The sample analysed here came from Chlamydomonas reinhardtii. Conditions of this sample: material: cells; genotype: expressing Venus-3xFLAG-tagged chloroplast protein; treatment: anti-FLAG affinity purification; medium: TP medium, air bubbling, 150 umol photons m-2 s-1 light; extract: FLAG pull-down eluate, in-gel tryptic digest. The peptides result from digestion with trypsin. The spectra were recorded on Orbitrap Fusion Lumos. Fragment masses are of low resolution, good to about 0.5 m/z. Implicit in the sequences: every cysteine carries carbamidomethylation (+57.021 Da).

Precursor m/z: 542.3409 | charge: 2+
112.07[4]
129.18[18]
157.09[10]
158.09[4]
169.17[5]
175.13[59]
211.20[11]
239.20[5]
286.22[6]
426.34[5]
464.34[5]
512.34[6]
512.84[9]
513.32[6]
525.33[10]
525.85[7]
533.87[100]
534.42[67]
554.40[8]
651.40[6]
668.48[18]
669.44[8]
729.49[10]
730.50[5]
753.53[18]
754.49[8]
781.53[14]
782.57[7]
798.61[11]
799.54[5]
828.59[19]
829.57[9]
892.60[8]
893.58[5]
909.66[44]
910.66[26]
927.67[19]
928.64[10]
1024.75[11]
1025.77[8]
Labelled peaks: y1 +R (175.13); y6 (729.49); y7 +V (828.59); y8 +V (927.67); y8(2+) (464.34); b4 (426.34); b5 +Q (554.40); b6 +N (668.48); b7 +I (781.53); b8 +K (909.66); y1-18 (157.09); y2-17 (286.22); y4-18 (512.34); y4-17 (513.32); b2-17 (239.20); b6-17 (651.40); b8-17 (892.60); a1 (129.18); a7 (753.53); b6 13C (669.44); y6 13C (730.50); b7 13C (782.57); y7 13C (829.57); b8-17 13C (893.58); y8 13C (928.64)
Candidate peptides: {"RVVAQNIKR": "confident, 99%"}
PTMs: none
Calculated mass: 1082.6673 Da
Precursor error: -0.0 ppm
Intensity explained: 53%
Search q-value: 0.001
Source protein: Uncharacterized protein (CHLRE_12g493950v5, A8JDP6)
Precursor neutral mass: 1082.667 Da
Residues the ladder does not order: none